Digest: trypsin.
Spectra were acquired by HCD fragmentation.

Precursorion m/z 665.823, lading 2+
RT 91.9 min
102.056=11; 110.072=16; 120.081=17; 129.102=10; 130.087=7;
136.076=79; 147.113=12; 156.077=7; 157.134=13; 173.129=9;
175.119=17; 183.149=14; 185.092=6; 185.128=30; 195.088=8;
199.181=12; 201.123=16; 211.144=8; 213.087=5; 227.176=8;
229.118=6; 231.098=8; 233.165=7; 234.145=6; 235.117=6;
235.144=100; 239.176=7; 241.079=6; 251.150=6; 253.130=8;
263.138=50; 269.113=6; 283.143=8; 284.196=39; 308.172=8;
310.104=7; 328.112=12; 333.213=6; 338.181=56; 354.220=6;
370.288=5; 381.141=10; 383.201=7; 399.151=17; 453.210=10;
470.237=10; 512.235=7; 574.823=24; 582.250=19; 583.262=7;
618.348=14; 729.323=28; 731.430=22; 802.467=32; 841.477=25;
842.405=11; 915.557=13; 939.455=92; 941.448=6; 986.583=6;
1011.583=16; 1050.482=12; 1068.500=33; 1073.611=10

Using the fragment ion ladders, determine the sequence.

Since the precursor at m/z 665.823 has charge 2+, its neutral mass is 1329.631 Da.

y-ion ladder, read starting at the C-terminus, from H2O plus a proton (19.018):
y1 175.119: +156.101 = R
y2 338.181: +163.062 = Y
y3 453.210: +115.029 = D
y4 582.250: +129.040 = E
y5 729.323: +147.073 = F
y6 842.405: +113.082 = L/I
y7 939.455: +97.050 = P
y8 1068.500: +129.045 = E
Delta mass, final y ion to intact peptide (MH+): 262.14 = perhaps V + Y (order unknown)

Combined: [gap 262.14]EPLFEDYR. These steps give only the mass of each gap. Leu and Ile weigh the same, so both are written L.

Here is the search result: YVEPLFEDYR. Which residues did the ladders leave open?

- YV: calculated 262.132, observed 262.14
The whole peptide comes to 1329.624 Da, against 1329.631 measured.

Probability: 99%
Peak annotations:
* 175.119 = y1 +R
* 338.181 = y2 +Y
* 453.210 = y3 +D
* 582.250 = y4 +E
* 729.323 = y5 +F
* 842.405 = y6 +L
* 939.455 = y7 +P
* 470.237 = y7++
* 1068.500 = y8 +E
* 263.138 = b2 +YV
* 1050.482 = y8-H2O
* 235.144 = a2
* 183.149 = int PL-CO
* 201.123 = int VE-CO
* 211.144 = int PL
* 229.118 = int VE
* 102.056 = imm E
* 120.081 = imm F
* 136.076 = imm Y